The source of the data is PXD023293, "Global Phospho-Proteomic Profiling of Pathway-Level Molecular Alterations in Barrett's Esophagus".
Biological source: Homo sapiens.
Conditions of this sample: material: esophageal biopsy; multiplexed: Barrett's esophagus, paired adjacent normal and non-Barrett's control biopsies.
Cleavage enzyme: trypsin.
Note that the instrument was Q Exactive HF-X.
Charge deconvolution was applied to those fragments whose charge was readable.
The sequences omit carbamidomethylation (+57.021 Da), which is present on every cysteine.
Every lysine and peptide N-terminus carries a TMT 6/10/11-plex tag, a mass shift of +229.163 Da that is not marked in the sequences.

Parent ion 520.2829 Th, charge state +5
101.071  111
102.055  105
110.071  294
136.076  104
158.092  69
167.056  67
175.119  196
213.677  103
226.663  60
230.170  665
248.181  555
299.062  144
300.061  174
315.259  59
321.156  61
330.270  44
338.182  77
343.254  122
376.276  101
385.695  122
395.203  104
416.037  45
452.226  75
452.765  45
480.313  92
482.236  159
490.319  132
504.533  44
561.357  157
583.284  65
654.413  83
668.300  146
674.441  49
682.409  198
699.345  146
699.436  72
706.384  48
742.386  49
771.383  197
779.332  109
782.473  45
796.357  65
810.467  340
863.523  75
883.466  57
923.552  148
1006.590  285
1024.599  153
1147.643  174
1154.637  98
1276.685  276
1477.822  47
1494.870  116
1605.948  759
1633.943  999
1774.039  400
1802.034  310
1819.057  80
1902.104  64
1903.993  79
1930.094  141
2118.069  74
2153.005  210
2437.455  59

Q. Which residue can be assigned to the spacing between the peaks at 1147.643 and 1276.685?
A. Gap 129.042: glutamate (E), residue mass 129.043.

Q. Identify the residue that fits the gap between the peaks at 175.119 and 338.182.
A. The residue matching the gap of 163.063 is tyrosine (Y), residue mass 163.063.

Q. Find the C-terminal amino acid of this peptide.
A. It is arginine (R).

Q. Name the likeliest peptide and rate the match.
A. IHIDRGPEEKPAQESNYR (almost certain, 99%)

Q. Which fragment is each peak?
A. 101.071 is Q immonium | 102.055 is E immonium | 110.071 is H immonium | 136.076 is Y immonium | 158.092 is y1-NH3 | 175.119 is y1 | 230.170 is tag ion | 315.259 is a1 | 321.156 is y2-NH3 | 338.182 is y2 | 343.254 is b1 | 452.226 is y3 | 452.765 is b6-NH3 2+ | 480.313 is b2 | 654.413 is int(KPAQ) | 668.300 is y5 | 779.332 is y6-NH3 | 796.357 is y6 | 1147.643 is b8 | 1276.685 is b9 | 1605.948 is a10 | 1633.943 is b10 | 1774.039 is a12 | 1802.034 is b12 | 1902.104 is a13 | 1930.094 is b13 | 2118.069 is y16